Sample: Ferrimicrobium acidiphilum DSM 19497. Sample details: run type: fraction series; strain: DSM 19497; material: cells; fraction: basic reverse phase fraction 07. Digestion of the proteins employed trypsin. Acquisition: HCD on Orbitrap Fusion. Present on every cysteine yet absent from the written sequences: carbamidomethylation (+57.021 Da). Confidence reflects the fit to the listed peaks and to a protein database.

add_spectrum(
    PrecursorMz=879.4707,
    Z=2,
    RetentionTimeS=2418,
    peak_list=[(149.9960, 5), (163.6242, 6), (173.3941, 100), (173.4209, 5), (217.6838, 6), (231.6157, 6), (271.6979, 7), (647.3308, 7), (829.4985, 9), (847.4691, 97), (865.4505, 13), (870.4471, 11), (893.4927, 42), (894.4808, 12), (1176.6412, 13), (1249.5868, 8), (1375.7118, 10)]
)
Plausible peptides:
#1 KFEIM(ox)SIPTLM(ox)LFR	0.60
#2 something else	0.40
Peak labels:
y7 893.49
b7 865.45
b10 1176.64
y7-CH4SO 829.50
b5-H2O 647.33
parent-CH4SO²⁺ 847.47